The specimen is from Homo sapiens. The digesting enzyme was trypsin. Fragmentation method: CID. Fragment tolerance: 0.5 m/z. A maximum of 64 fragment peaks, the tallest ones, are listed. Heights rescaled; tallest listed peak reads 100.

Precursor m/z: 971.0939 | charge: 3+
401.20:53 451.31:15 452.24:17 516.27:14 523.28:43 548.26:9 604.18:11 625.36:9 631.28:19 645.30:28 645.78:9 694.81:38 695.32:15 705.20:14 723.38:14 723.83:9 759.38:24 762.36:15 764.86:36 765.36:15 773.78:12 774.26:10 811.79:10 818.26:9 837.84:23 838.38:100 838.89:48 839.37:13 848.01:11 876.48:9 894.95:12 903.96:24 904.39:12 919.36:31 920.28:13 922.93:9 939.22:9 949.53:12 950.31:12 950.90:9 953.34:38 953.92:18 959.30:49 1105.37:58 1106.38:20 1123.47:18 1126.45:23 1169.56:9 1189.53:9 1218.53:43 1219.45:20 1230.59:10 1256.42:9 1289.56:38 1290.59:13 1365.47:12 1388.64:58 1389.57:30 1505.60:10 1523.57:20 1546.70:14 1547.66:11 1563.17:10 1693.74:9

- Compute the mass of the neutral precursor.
  The neutral mass is 2910.260 Da, from (m/z − 1.00728) × 3.

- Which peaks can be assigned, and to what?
  401.20 y3 +PER; 516.27 y4 +D; 631.28 y5 +D; 759.38 y6 +Q; 919.36 y7 +C[Carbamidomethyl]; 1105.37 y9 +EG; 1218.53 y10 +L; 1365.47 y11 +F; 1523.57 y13 +GT; 762.36 y13++; 811.79 y14++ +V; 950.90 y16++ +DY; 1230.59 y21++; 452.24 b1 +[TMTpro]-F; 523.28 b2 +A; 1126.45 b7; 1289.56 b8 +Y; 1388.64 b9 +V; 694.81 b9++; 1546.70 b11 +GT; 773.78 b11++; 1693.74 b12 +F; 903.96 b13++ +L; 1505.60 y13-H2O; 764.86 b11-H2O++; 838.38 b12-H2O++; 894.95 b13-H2O++; 1189.53 b18-H2O++; 959.30 y8-NH3 or b14-H2O++; 920.28 y7 13C; 1106.38 y9 13C; 1219.45 y10 13C; 1290.59 b8 13C; 1389.57 b9 13C; 1547.66 b11 13C

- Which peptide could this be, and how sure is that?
  [TMTpro]-FAPEM[Oxidation]DDYVGTFLEGC[Carbamidomethyl]QDDPER [0.99]

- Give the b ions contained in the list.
  b1, b2, b7, b8, b9, b11, b12 and b13.

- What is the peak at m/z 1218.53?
  Peak m/z 1218.53 -> y10: the last 10 residues (LEGCQDDPER), charge 1+.